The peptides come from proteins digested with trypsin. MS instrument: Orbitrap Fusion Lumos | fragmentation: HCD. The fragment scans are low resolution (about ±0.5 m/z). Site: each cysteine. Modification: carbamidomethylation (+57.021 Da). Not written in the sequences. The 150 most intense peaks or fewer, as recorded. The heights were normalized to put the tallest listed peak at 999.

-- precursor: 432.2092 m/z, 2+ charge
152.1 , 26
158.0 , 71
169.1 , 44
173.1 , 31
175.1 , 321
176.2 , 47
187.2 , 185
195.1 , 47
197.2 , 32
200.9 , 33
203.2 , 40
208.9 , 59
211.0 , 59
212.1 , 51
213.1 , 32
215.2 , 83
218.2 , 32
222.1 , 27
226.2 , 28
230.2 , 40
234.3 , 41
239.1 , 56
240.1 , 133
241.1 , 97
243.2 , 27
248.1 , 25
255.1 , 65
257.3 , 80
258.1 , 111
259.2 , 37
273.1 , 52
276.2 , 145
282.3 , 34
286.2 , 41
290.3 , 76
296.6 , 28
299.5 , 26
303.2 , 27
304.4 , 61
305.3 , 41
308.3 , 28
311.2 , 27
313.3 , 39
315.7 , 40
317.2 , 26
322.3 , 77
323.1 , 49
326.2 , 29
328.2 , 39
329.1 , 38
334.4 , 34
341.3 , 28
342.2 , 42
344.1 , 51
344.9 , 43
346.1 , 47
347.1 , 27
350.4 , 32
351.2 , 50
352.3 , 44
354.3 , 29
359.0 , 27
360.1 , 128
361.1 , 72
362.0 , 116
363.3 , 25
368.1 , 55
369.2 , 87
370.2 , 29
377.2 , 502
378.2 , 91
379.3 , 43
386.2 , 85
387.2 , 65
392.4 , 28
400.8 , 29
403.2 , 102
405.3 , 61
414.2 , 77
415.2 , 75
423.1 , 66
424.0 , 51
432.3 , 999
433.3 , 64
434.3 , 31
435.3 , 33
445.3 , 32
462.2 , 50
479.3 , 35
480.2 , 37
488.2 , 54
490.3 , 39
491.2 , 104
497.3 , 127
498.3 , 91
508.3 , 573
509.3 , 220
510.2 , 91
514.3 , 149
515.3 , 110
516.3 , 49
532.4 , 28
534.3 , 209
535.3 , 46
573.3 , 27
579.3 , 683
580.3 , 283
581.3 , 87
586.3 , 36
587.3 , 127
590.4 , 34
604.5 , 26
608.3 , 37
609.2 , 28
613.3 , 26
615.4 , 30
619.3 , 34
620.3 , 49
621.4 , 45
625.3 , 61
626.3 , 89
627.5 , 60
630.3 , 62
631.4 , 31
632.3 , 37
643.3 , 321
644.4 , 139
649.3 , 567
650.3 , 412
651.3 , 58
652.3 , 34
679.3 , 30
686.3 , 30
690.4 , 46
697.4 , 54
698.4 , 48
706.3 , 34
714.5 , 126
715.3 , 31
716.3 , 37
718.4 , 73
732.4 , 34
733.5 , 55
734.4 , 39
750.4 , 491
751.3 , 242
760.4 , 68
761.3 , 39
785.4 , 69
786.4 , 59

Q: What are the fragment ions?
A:
- y1, 175.1
- a2, 187.2
- b2-H2O, 197.2
- b2, 215.2
- y2-H2O, 258.1
- y2, 276.2
- y3, 405.3
- y4, 534.3
- y4+i, 535.3
- y5, 649.3
- y6-H2O, 732.4
- y6, 750.4
- y6+i, 751.3

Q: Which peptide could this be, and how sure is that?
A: LTDEETR - 0.99

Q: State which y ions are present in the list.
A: y1, y2, y3, y4, y5 and y6.

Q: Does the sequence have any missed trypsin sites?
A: Zero missed sites.